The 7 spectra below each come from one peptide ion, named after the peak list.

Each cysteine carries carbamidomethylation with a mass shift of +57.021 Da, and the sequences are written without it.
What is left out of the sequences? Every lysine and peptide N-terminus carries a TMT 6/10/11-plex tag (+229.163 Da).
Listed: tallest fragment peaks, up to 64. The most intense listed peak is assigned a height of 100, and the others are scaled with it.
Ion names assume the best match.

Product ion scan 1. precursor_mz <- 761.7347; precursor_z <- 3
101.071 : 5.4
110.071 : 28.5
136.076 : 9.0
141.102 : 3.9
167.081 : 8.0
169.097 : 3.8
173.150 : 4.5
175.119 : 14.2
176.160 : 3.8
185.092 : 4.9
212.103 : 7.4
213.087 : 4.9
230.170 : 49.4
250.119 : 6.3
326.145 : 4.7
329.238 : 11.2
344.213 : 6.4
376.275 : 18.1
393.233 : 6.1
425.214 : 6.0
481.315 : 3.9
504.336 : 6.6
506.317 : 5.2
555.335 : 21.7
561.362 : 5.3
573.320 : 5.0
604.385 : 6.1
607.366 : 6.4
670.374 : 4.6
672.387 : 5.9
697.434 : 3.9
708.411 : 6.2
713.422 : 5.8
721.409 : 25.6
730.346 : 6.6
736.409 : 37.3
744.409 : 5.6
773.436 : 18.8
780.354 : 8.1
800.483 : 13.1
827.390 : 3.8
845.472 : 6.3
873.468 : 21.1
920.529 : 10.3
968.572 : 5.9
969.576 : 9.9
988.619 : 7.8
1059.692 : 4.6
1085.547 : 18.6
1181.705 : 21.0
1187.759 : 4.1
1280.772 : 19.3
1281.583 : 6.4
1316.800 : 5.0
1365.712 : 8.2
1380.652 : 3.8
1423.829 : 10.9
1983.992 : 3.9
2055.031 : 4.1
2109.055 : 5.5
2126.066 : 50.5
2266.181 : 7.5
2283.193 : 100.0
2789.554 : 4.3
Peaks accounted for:
ion	m/z
y1	175.119
y3	425.214
y6	780.354
b4	573.320
b5	672.387
b6	773.436
y10-NH3	1281.583
y11-NH3	1380.652
prec	2283.193
immonium Q	101.071
immonium Y	136.076
whole tag	230.170
Rank 1: AGQSVTIVAQYRPEEYSR [90%]
Mods: only the fixed ones | Matched intensity: 31% | Order taken from the database: A1-S4, I7-R12, P13-E15, Y16-S17

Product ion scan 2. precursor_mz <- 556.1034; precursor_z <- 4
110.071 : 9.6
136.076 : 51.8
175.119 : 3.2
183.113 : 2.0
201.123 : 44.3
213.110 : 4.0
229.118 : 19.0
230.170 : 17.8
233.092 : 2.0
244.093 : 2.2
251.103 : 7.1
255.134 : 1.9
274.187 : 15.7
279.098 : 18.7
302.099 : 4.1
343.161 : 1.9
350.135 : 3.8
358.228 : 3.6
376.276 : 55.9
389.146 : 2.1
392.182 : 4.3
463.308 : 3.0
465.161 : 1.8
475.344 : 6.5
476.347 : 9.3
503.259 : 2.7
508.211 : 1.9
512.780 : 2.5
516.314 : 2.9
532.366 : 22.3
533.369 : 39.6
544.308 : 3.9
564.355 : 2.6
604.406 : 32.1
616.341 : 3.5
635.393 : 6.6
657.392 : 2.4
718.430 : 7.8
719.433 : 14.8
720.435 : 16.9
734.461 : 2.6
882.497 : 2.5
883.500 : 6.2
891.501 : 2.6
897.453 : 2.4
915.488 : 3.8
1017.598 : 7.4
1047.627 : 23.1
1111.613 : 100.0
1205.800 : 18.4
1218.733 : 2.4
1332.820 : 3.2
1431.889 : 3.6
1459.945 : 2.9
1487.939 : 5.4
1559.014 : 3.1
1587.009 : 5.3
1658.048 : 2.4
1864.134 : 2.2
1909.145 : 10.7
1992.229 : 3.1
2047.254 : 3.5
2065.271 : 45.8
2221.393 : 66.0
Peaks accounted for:
ion	m/z
y1	376.276
y2	463.308
y3	564.355
y4	635.393
y5	734.461
b5	1017.598
b7	1487.939
b8	1587.009
b9	1658.048
a7	1459.945
a8	1559.014
prec	2221.393
whole tag	230.170
Rank 1: VKESDKLVATSK [90%]
Mods: only the fixed ones | Matched intensity: 23% | Order taken from the database: V1-D5, K6-L7

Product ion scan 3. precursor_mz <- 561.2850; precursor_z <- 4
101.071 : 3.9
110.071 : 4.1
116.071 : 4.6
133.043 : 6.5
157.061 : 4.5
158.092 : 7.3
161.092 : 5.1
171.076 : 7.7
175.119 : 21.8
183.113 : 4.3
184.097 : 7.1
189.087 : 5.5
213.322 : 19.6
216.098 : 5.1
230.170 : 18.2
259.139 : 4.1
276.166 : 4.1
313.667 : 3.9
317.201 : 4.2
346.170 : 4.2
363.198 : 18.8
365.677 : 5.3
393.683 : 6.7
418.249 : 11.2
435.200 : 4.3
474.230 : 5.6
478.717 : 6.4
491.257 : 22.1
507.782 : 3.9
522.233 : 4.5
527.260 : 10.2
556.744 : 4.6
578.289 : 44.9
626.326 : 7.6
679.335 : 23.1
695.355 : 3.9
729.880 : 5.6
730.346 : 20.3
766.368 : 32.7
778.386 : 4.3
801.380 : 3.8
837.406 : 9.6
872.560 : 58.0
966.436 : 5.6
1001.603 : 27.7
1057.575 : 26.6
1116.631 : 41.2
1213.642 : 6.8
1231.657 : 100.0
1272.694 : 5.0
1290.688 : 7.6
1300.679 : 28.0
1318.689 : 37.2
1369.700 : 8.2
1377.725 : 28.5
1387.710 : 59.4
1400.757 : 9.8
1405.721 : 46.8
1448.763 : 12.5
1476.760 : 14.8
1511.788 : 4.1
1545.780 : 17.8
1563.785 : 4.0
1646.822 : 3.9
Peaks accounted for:
ion	m/z
y1	175.119
y2	276.166
y3	363.198
y4	491.257
y5	578.289
y6	679.335
y7	766.368
y8	837.406
b1	317.201
b2	418.249
b4	872.560
b5	1001.603
b6	1116.631
b7	1231.657
b8	1318.689
b9	1405.721
b10	1476.760
b11	1563.785
y1-NH3	158.092
y2-NH3	259.139
y3-NH3	346.170
y4-NH3	474.230
b7-H2O	1213.642
b8-H2O	1300.679
b9-H2O	1387.710
b10-H2O²⁺	729.880
b11-H2O	1545.780
b12-H2O	1646.822
a8	1290.688
a9	1377.725
a10	1448.763
int. ST-CO	161.092
int. ST-H2O	171.076
int. ST	189.087
int. SQ	216.098
immonium Q	101.071
whole tag	230.170
Rank 1: STPKEDDSSASTSQSTR [99%]
Mods: only the fixed ones | Matched intensity: 79% | Order taken from the database: P3-K4

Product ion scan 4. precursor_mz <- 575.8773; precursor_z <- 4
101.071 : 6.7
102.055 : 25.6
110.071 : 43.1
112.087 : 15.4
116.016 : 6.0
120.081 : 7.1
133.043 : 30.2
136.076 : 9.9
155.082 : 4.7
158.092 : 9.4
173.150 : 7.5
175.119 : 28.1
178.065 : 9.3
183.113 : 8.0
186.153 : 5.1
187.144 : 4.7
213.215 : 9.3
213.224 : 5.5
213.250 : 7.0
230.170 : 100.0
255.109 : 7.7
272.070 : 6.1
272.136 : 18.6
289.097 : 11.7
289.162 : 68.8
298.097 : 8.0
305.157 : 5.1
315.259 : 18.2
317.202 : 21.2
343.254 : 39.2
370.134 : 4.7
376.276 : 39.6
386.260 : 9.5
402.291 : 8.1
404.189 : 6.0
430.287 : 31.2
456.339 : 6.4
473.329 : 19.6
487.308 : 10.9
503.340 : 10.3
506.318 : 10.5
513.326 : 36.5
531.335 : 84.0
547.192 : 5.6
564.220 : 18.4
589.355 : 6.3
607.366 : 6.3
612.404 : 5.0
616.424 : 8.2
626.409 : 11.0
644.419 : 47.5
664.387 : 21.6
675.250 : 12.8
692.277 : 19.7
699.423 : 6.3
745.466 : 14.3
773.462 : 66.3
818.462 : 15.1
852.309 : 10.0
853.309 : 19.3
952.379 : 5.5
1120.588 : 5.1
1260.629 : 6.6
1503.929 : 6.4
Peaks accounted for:
ion	m/z
y1	376.276
y2	473.329
y4	699.423
y10	1503.929
b1	343.254
a1	315.259
immonium E	102.055
whole tag	230.170
Rank 1: LPKPPVGPKPEPK [90%]
Mods: only the fixed ones | Matched intensity: 22% | Order taken from the database: P2-K3, P4-K9, P10-E11

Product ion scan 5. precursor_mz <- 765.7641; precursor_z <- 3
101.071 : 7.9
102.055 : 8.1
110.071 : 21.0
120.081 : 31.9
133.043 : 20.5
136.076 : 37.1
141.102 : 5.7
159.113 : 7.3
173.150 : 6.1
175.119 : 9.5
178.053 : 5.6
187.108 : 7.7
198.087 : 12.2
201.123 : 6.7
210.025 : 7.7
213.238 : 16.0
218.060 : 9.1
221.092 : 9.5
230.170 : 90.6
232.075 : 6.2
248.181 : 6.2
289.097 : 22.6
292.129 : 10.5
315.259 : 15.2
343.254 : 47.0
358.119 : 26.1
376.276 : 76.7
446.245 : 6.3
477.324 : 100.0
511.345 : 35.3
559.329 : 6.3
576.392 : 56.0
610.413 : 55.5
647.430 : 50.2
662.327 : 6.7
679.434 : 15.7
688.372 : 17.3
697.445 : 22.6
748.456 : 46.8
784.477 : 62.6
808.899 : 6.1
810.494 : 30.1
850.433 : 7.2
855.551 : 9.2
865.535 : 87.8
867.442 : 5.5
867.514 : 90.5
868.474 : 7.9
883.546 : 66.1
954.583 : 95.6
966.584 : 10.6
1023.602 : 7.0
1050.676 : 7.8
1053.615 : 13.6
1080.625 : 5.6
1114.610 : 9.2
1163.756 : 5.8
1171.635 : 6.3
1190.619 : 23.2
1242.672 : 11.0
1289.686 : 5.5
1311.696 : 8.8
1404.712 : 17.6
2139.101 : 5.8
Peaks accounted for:
ion	m/z
y1	376.276
y2	477.324
y3	576.392
y4	647.430
y5	810.494
y6	867.514
y7	966.584
y8	1053.615
b1	343.254
b3	511.345
b4	610.413
b5	697.445
b6	784.477
b7	883.546
b8	954.583
b9	1114.610
b10	1171.635
b11	1242.672
b5-H2O	679.434
b7-H2O	865.535
b12-H2O	1311.696
a1	315.259
a7	855.551
int. VS-CO	159.113
int. VS	187.108
int. VT	201.123
int. CG	218.060
int. GY	221.092
int. AC	232.075
int. ACG	289.097
int. GYA	292.129
immonium C(cam)	133.043
immonium Y	136.076
whole tag	230.170
Rank 1: LPAVSSVACGASVGYAVTK [99%]
Mods: only the fixed ones | Matched intensity: 77% | Order taken from the database: P2-A3

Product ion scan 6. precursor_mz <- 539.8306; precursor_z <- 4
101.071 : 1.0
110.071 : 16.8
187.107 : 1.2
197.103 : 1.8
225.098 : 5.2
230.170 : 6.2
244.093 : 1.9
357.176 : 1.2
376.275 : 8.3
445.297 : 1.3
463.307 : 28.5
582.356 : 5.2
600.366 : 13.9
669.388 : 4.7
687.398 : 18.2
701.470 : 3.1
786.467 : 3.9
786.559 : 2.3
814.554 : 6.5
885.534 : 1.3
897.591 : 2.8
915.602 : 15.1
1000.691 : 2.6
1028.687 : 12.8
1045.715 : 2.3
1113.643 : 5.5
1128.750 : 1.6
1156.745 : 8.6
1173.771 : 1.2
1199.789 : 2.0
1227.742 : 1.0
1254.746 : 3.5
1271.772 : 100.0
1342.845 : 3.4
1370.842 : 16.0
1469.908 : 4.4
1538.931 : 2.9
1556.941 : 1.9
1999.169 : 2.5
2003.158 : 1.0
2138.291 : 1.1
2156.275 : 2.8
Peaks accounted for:
ion	m/z
y1	376.275
y2	463.307
y3	600.366
y4	687.398
y5	786.467
y6	885.534
b2	701.470
b3	814.554
b4	915.602
b5	1028.687
b6	1156.745
b7	1271.772
b8	1370.842
b9	1469.908
b10	1556.941
y2-H2O	445.297
y3-H2O	582.356
y4-H2O	669.388
b4-H2O	897.591
b7-NH3	1254.746
b10-H2O	1538.931
a3	786.559
a5	1000.691
a6	1128.750
a8	1342.845
int. VS	187.107
int. SH-CO	197.103
int. SH	225.098
int. QD	244.093
int. LQD	357.176
immonium Q	101.071
immonium H	110.071
whole tag	230.170
Rank 1: NKITLQDVVSHSK [99%]
Mods: only the fixed ones | Matched intensity: 94% | Order taken from the database: N1-K2

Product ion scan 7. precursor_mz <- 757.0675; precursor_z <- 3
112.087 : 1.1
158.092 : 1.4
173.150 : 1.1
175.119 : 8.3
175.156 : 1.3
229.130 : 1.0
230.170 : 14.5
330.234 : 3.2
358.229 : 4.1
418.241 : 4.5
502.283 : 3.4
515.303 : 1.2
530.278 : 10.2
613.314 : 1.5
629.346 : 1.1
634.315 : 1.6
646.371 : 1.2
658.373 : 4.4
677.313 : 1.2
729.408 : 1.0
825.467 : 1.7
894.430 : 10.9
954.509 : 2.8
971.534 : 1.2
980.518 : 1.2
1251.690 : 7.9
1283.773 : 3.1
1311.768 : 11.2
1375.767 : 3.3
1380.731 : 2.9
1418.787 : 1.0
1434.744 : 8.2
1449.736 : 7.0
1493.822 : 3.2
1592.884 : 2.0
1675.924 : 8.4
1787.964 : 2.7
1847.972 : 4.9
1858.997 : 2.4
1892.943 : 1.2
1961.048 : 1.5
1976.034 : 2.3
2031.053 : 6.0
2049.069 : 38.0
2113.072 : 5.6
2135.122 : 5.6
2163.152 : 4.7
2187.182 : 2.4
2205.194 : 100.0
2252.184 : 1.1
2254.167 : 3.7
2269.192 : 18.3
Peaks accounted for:
ion	m/z
y1	175.119
y4	418.241
y6	634.315
y8	894.430
y9	1251.690
y10	1380.731
y11	1493.822
y12	1592.884
b1	358.229
b3	530.278
b4	677.313
b8	1375.767
y1-NH3	158.092
y2-NH3	229.130
y13-CH4SO	1675.924
y15-CH4SO	1847.972
b4-CH4SO	613.314
b6-CH4SO	825.467
b7-CH4SO	954.509
b8-CH4SO	1311.768
b12-CH4SO	1787.964
b13-CH4SO	1858.997
a1	330.234
a3	502.283
prec	2269.192
immonium R-NH3	112.087
whole tag	230.170
Rank 1: QGDM[Oxidation]VLEKPYSEATAR [99%]
Mods: oxidation on M4 | Matched intensity: 40% | Order taken from the database: G2-D3, P9-Y10, S11-E12, A13-A15

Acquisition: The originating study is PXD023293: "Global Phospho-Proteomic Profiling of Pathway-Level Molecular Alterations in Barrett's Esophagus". The origin of the sample is Homo sapiens. Protease for the digest: trypsin. MS instrument: Q Exactive HF-X. Peaks come from MaxQuant's processed lists, in which most multiply charged fragments are given as 1+.